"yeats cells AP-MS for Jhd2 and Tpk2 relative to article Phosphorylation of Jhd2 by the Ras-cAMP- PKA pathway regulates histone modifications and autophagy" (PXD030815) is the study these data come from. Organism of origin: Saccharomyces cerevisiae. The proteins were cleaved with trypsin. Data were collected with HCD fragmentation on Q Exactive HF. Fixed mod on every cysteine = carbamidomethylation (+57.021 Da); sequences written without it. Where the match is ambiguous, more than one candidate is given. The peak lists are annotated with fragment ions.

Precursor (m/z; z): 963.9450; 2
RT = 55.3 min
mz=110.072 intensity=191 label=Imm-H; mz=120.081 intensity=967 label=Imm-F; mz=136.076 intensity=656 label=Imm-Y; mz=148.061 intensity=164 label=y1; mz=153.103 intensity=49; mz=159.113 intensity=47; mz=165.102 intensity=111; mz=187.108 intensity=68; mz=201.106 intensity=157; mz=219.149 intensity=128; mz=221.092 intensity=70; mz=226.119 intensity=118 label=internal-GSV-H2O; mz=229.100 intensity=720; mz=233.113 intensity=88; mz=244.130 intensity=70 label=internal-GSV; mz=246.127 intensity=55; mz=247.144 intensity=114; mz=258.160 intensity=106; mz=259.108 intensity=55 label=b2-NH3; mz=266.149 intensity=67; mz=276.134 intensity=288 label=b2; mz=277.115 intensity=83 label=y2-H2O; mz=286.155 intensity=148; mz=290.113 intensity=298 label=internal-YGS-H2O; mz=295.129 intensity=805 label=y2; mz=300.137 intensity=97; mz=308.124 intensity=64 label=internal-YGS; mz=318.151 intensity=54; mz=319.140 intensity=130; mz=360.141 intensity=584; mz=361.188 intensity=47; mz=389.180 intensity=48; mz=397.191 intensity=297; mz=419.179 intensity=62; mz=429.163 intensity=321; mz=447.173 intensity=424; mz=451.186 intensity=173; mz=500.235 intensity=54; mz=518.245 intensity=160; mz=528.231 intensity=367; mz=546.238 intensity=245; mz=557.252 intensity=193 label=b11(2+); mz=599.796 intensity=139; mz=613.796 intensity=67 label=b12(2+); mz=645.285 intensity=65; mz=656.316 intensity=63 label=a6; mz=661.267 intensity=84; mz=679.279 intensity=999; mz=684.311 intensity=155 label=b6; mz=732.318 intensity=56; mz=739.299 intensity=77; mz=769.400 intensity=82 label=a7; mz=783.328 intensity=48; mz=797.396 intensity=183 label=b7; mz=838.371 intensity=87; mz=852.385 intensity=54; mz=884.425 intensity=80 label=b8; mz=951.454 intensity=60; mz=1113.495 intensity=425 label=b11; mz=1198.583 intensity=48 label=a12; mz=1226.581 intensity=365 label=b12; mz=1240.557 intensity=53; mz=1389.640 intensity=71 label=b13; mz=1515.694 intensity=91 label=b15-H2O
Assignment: FQVGDHISGGDIYGSVFE (very high)
Calculated mass: 1925.8796 Da | Error: -2.1 ppm | Intensity explained: 45% | Source protein: V-type proton ATPase catalytic subunit A (VMA1, P17255) | Precursor neutral mass: 1925.875 Da | Residues the ladder does not order: F1-Q2, V3-H6, G9-D11, G14-V16